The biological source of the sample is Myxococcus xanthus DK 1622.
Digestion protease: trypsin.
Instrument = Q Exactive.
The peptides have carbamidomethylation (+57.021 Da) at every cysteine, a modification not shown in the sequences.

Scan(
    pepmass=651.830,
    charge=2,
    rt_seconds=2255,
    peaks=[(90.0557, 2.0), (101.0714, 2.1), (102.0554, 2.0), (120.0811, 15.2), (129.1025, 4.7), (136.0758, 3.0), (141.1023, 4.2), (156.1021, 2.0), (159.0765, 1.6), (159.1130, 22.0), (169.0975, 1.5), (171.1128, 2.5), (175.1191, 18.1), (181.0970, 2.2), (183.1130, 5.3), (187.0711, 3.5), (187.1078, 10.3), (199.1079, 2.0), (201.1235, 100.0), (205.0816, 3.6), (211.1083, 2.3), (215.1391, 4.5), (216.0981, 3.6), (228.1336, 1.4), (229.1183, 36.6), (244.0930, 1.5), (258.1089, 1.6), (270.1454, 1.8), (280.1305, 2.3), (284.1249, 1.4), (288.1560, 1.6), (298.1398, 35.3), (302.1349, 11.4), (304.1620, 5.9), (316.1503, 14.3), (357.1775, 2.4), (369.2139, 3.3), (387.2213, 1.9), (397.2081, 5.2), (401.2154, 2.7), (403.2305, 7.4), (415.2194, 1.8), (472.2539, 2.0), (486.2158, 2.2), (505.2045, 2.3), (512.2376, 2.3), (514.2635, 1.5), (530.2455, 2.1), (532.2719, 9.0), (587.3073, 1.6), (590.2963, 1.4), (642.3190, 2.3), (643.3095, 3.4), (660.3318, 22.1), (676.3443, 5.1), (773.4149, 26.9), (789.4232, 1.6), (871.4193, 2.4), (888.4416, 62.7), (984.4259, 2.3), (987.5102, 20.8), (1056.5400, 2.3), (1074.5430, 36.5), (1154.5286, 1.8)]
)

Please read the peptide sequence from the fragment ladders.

In neutral form, the 2+ precursor at m/z 651.830 has a mass of 1301.645 Da.

The y-ion series, read from the C-terminus, with a start of 19.018 (water plus a proton):
y1 175.1191: +156.1013 = R
y2 304.1620: +129.0429 = E
y3 403.2305: +99.0685 = V
y4 532.2719: +129.0414 = E
y5 660.3318: +128.0599 = Q
y6 773.4149: +113.0831 = L/I
y7 888.4416: +115.0267 = D
y8 987.5102: +99.0686 = V
y9 1074.5430: +87.0328 = S
The gap from the last y ion to the whole peptide (MH+) is 228.11, which corresponds to possibly D + L/I, or E + V, or M + P (order not shown)

b series, reading in from the N-terminus, initial value a proton (1.007):
b2 229.1183: +228.1110 = possibly D + L/I, or E + V, or M + P (order not shown)
b3 316.1503: +87.0320 = S
b4 415.2194: +99.0691 = V
b5 530.2455: +115.0261 = D

Sequence with mass gaps: <gap 228.1110>SVDLQEVER. L stands for leucine or isoleucine, which have the same mass.

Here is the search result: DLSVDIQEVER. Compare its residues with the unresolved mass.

DL accounts for the 228.1110 gap (calc. 228.111).
Total: 1301.646 Da calculated, 1301.645 Da from the precursor.

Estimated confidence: near certain
What each peak is: 101.0714 is Q immonium | 102.0554 is E immonium | 159.1130 is internal SV-28 | 169.0975 is internal SV-18 | 175.1191 is y1 | 187.1078 is internal SV | 201.1235 is a2 | 211.1083 is b2-18 | 229.1183 is b2 | 258.1089 is internal QE | 284.1249 is internal SVD-18 | 288.1560 is a3 | 298.1398 is b3-18 | 302.1349 is internal SVD | 304.1620 is y2 | 316.1503 is b3 | 357.1775 is internal DIQ | 387.2213 is a4 | 397.2081 is b4-18 | 403.2305 is y3 | 415.2194 is b4 | 486.2158 is internal DIQE | 512.2376 is b5-18 | 514.2635 is y4-18 | 530.2455 is b5 | 532.2719 is y4 | 642.3190 is y5-18 | 660.3318 is y5 | 773.4149 is y6 | 871.4193 is y7-17 | 888.4416 is y7 | 987.5102 is y8 | 1056.5400 is y9-18 | 1074.5430 is y9